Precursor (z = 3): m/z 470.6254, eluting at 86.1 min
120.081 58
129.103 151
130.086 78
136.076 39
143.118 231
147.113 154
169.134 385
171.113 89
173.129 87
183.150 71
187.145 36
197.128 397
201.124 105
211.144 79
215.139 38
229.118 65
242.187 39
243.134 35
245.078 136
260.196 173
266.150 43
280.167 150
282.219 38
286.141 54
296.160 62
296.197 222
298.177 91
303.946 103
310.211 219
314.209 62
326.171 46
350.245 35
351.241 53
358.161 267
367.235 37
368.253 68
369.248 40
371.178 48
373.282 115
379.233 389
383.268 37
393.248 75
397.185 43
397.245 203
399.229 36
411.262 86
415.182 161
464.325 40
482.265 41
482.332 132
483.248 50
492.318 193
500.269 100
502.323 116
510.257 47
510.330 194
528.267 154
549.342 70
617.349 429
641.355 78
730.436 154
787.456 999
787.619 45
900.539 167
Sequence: ISLPVIGLDELLK
Match probability: 0.99
Mods: none
Chemical formula: C66H116N14O19
Theoretical neutral mass: 1408.8541 Da
Share of listed intensity explained: 79%
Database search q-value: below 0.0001
Protein match: Sarcoplasmic/endoplasmic reticulum calcium ATPase 1 (Atp2a1, Q8R429)
Position in protein: 973-985
Organism: Mus musculus
Annotated peaks:
y1+ 147.11
y2+ 260.20
y3+ 373.28
y3++ 187.15
y4+ 502.32
y5+ 617.35
y6+ 730.44
y7+ 787.46
y8+ 900.54
b2+ 201.12
b3+ 314.21
b4+ 411.26
b5+ 510.33
y1-H2O+ 129.10
y1-NH3+ 130.09
y2-H2O+ 242.19
b3-H2O+ 296.20
b4-H2O+ 393.25
b5-H2O+ 492.32
a2+ 173.13
a4+ 383.27
a5+ 482.33
internal IG-CO 143.12
internal PV-CO 169.13
internal IG 171.11
internal LP-CO 183.15
internal PV 197.13
internal LP 211.14
internal EL-CO 215.14
internal LD 229.12
internal EL 243.13
internal DE 245.08
internal SLP-H2O 280.17
internal GLD 286.14
internal SLP 298.18
internal LPV 310.21
internal LDE 358.16
internal PVIG 367.24
internal SLPV 397.25
internal GLDE 415.18

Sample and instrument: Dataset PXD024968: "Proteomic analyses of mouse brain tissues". Species: Mus musculus. Peptides were generated by digestion with trypsin. Which instrument and fragmentation? Q Exactive HF and HCD.